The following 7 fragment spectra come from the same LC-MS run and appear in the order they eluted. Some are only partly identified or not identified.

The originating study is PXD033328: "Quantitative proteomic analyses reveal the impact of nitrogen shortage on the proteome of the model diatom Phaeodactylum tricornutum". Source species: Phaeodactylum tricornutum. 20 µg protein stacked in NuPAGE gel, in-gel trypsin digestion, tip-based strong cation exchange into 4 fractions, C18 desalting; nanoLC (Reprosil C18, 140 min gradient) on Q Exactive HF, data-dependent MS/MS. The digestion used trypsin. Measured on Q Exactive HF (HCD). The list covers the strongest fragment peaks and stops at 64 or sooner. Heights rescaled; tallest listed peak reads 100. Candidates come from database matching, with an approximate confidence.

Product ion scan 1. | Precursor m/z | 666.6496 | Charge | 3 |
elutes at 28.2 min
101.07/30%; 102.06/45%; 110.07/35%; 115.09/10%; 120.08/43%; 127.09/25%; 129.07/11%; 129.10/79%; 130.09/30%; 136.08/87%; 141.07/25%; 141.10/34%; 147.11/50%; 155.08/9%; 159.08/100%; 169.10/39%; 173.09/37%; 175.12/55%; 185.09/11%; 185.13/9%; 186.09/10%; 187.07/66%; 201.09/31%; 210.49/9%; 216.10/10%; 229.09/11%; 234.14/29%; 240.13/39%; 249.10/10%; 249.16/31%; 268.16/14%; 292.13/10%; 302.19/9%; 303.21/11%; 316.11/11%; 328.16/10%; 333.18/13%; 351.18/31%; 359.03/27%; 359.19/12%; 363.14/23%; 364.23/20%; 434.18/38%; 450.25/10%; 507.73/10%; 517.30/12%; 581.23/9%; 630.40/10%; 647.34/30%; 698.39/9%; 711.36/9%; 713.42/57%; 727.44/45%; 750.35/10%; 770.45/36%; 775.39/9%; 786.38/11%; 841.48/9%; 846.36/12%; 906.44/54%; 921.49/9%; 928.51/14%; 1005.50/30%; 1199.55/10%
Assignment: DAENNVVNHVGVQC[Carbamidomethyl]EVSK, very likely
Annotated peaks:
147.11,y1+
234.14,y2+
750.35,y6+
906.44,y8+
1005.50,y9+
187.07,b2+
316.11,b3+
129.10,y1-H2O+
130.09,y1-NH3+
159.08,a2+
328.16,int. NNV
351.18,int. VNH
450.25,int. VVNH
101.07,immonium Q
102.06,immonium E
110.07,immonium H

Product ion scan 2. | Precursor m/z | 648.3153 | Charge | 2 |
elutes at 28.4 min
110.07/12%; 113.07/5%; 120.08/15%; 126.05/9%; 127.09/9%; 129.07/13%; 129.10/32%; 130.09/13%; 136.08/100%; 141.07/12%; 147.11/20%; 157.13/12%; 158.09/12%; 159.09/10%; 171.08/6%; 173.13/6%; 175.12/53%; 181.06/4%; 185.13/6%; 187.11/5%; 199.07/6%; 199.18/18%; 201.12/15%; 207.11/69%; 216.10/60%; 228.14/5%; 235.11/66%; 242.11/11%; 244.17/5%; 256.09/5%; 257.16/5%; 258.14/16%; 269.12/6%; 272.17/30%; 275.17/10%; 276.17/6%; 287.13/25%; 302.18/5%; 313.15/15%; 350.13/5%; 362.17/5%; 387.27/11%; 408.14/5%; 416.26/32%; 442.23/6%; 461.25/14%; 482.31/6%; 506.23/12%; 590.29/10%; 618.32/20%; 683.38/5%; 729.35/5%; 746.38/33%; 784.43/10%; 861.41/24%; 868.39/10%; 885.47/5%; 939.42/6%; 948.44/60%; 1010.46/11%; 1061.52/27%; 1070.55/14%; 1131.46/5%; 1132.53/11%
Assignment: YALSDQSDQLR, near certain
Annotated peaks:
175.12,y1+
416.26,y3+
618.32,y5+
746.38,y6+
861.41,y7+
948.44,y8+
1061.52,y9+
235.11,b2+
158.09,y1-NH3+
729.35,y6-NH3+
207.11,a2+
157.13,int. AL-CO
173.13,int. LS-CO
185.13,int. AL
201.12,int. LS
216.10,int. QS
136.08,immonium Y

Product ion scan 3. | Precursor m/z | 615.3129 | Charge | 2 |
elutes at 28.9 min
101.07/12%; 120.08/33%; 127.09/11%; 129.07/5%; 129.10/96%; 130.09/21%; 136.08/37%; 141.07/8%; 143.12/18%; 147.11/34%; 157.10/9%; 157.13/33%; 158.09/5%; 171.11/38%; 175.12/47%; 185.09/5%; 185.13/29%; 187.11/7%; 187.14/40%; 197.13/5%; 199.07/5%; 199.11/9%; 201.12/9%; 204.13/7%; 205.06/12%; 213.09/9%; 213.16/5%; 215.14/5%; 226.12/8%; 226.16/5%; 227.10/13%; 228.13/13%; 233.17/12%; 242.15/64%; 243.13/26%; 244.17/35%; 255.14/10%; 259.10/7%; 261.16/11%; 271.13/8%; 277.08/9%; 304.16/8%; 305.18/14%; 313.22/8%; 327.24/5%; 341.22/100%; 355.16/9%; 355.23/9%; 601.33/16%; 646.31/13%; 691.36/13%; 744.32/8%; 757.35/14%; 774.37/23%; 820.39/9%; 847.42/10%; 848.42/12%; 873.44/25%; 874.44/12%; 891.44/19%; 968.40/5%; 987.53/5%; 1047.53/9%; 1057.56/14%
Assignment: M[Oxidation]GNEGIASLPPK, very likely
Annotated peaks:
147.11,y1+
244.17,y2+
341.22,y3+
205.06,b2+
129.10,y1-H2O+
130.09,y1-NH3+
226.16,y2-H2O+
141.07,b2-CH4SO+
Apparently also in the isolation window: VAALVQQEVDR [z=2] - b2+ 171.11, y1+ 175.12, b3+ 242.15, b4+ 355.23, y5+ 646.31, y6+ 774.37, y7+ 873.44

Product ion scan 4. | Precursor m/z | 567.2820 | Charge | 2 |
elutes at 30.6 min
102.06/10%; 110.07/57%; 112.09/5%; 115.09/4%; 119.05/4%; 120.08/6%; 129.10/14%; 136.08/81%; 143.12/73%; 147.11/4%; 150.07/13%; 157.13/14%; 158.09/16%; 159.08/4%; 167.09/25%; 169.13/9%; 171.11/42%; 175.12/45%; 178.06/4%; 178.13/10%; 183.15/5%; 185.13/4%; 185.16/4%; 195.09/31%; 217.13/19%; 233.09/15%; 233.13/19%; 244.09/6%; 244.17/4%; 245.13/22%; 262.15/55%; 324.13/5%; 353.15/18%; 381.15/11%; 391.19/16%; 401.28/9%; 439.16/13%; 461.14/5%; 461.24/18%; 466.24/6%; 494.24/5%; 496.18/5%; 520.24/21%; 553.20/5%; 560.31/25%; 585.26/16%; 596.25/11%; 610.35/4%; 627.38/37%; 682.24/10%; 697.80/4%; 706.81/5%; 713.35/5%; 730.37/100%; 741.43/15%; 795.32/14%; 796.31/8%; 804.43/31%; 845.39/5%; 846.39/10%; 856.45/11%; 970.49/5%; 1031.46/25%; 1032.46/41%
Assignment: YNDNPELLR, near certain
Annotated peaks:
175.12,y1+
401.28,y3+
627.38,y5+
741.43,y6+
856.45,y7+
970.49,y8+
158.09,y1-NH3+
610.35,y5-NH3+
102.06,immonium E
112.09,immonium R-NH3
136.08,immonium Y

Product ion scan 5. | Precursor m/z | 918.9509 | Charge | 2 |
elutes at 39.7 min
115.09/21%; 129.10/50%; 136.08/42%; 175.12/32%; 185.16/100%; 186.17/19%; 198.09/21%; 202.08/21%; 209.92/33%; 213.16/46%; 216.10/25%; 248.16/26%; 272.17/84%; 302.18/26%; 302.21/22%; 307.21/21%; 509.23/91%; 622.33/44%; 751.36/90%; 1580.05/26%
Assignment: IVSNTSGDQALELTC[Carbamidomethyl]TK, very likely
Annotated peaks:
248.16,y2+
509.23,y4+
622.33,y5+
751.36,y6+
213.16,b2+
129.10,y1-H2O+
185.16,a2+
198.09,int. NT-H2O
202.08,int. SN
216.10,int. NT

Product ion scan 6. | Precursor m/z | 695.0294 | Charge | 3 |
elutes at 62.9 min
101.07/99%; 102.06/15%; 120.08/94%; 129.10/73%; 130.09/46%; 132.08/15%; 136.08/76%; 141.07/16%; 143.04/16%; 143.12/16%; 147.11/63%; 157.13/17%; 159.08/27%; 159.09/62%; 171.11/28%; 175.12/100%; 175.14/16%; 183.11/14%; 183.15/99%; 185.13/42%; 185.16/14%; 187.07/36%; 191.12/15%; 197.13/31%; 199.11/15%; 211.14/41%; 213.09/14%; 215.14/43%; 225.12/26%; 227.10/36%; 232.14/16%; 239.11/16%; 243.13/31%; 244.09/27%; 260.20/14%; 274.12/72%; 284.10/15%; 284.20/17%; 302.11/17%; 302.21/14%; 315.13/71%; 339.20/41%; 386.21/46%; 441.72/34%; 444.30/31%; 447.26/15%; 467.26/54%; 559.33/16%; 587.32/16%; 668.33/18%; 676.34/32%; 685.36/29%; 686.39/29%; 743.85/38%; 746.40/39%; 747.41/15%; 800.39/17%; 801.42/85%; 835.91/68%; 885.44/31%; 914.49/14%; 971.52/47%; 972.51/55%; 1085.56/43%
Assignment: FAPIQQPITDPESGNLVEK, toss-up
Annotated peaks:
147.11,y1+
746.40,y7+
972.51,y9+
685.36,b6+
129.10,y1-H2O+
130.09,y1-NH3+
668.33,b6-NH3+
191.12,a2+
101.07,immonium Q
102.06,immonium E
120.08,immonium F

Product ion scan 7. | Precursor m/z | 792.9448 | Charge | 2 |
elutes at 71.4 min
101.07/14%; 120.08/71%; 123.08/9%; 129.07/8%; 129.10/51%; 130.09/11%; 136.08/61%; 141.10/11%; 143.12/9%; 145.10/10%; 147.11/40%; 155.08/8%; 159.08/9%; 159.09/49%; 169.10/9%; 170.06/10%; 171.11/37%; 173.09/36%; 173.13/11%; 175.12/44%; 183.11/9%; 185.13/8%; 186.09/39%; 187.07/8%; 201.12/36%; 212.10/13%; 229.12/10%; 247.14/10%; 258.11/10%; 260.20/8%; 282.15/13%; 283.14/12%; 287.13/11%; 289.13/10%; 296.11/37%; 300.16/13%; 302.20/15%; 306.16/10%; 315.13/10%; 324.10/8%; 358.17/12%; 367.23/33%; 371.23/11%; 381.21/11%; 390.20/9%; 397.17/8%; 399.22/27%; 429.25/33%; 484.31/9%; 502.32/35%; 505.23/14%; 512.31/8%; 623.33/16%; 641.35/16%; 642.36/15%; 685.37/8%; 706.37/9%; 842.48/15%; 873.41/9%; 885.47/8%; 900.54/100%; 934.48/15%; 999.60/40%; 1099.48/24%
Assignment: ATGQEVVPTTVLELK, near certain
Annotated peaks:
147.11,y1+
260.20,y2+
502.32,y4+
900.54,y8+
999.60,y9+
173.09,b2+
358.17,b4+
129.10,y1-H2O+
130.09,y1-NH3+
371.23,y3-H2O+
484.31,y4-H2O+
155.08,b2-H2O+
212.10,b3-H2O+
145.10,a2+
282.15,int. PTT-H2O
287.13,int. TGQ
300.16,int. PTT
315.13,int. GQE
399.22,int. VPTT
512.31,int. PTTVL
641.35,int. PTTVLE
101.07,immonium Q